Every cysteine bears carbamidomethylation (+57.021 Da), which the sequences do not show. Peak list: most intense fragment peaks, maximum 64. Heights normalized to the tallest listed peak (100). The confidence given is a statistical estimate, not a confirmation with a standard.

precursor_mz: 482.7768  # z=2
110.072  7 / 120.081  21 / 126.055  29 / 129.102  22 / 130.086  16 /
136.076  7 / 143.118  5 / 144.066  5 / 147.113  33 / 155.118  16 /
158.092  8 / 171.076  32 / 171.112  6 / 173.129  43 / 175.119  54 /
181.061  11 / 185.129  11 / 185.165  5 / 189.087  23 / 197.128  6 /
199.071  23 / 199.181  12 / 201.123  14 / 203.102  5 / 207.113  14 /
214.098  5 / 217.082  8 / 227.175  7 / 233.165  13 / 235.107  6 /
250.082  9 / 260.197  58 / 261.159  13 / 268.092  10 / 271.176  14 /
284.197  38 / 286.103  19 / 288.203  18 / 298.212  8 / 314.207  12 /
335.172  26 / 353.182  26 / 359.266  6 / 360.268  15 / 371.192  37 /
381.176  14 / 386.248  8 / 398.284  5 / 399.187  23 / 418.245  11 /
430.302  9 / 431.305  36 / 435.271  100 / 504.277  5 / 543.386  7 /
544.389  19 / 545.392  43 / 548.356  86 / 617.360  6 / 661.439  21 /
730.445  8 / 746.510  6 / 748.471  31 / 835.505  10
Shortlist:
#1 ESSLIFLR (99%)
Modified residues: none | Precursor mass error: +0.1 ppm | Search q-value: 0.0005 | Precursor neutral mass: 963.539 Da | Order taken from the database: none
Annotated peaks:
- imm. F, 120.081
- y1-NH3, 158.092
- y1, 175.119
- a2, 189.087
- b2-H2O, 199.071
- b2, 217.082
- y2-NH3, 271.176
- b3-H2O, 286.103
- y2, 288.203
- internal SLI, 314.207
- b4-H2O, 399.187
- y3-NH3, 418.245
- y3, 435.271
- y4, 548.356
- y5, 661.439
- y6, 748.471
- y7, 835.505

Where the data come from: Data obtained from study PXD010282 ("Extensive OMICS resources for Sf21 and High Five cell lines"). Species listed for the study: Spodoptera frugiperda and Trichoplusia ni. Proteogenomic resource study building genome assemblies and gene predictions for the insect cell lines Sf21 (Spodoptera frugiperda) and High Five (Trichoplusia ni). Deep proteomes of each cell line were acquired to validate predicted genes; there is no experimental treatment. The sample: strain: Sf21; material: cells; extract: tryptic peptides, high pH reversed-phase prefractionated; method: MaxQuant Andromeda peak list, HCD FTMS. The peptides result from digestion with trypsin. Fragment m/z values are singly charged equivalents where a charge could be assigned, and as recorded otherwise.